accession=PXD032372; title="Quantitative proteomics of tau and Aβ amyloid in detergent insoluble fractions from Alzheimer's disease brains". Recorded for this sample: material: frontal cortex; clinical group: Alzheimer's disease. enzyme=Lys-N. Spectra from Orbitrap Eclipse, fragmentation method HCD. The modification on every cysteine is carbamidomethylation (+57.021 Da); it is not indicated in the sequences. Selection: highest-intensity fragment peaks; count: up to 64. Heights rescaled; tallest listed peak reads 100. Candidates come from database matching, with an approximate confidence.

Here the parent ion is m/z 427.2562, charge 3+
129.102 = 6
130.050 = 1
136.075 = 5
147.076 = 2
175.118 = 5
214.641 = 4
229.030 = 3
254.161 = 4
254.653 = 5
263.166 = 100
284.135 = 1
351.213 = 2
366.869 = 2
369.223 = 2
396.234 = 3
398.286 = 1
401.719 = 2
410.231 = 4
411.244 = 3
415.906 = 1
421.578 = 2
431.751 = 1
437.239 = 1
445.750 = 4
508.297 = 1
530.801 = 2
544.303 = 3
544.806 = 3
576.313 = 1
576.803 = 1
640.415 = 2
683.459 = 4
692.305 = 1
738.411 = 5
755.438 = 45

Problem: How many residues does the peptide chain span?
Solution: 10 residues in total.

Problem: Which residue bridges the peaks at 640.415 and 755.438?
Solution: Subtraction gives 115.023, which matches the residue mass of aspartate (D) (115.027).

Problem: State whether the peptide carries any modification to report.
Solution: None to report.

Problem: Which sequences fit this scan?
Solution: KIRIEDPPRR
Certainty: near certain, 99%

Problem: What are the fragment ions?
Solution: 175.118 = y1 | 214.641 = y3²⁺ | 263.166 = y4²⁺ | 398.286 = b3 | 640.415 = b5 | 755.438 = b6 | 411.244 = y3-NH3 | 508.297 = y4-NH3 | 254.653 = y4-NH3²⁺ | 738.411 = b6-NH3 | 421.578 = precursor-NH3³⁺ | 254.161 = internal PR | 351.213 = internal PPR

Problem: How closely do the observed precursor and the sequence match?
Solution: Theoretical m/z 427.2580; mass error -4.1 ppm.